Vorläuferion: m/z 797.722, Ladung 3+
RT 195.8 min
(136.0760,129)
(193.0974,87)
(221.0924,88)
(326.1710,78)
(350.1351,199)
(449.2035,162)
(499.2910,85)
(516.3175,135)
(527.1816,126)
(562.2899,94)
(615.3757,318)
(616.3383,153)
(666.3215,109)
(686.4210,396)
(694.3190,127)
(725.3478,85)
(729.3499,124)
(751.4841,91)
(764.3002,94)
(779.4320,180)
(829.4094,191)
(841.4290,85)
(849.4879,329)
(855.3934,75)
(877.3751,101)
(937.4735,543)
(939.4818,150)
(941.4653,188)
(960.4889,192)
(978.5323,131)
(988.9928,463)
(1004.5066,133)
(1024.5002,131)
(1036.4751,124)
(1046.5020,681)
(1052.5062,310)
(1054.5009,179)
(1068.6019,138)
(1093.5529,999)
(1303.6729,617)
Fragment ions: y4 516.3175; y5 +V 615.3757; y6 +A 686.4210; y7 +Y 849.4879; y8 +E 978.5323; y9 +D 1093.5529; y11 +PI 1303.6729; b2 +GY 221.0924; b3 +E 350.1351; b4 +V 449.2035; b5 +I 562.2899; b6 +Y 725.3478; y4-NH3 499.2910; a2 193.0974; int(DPI) 326.1710; int(YM(+15.99)TD) 527.1816; Y immonium 136.0760
Matches:
1. GYEVIYM(+15.99)TDPIDEYAVQQLK: 0.99
Chemical formula: C108H163N23O36S; Theoretical neutral mass: 2390.1352 Da; Bonds covered: 12 of 19; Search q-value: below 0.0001; Species: Toxoplasma gondii; Observed mass: 2390.144 Da

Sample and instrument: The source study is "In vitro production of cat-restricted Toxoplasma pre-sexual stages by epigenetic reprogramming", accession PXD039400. Organisms in this study: Homo sapiens and Toxoplasma gondii RH. Experimental condition: strain: RH AP2XII-1 mAID / AP2XI-2 mAID; material: infected human foreskin fibroblast cells; genotype: AP2XII-1 and AP2XI-2 conditional double knockdown (auxin-inducible degron); treatment: indole-3-acetic acid (AP2 depletion); time: 48 h; medium: DMEM with 10% fetal bovine serum. Digestion: trypsin. Data were collected on Q Exactive HF.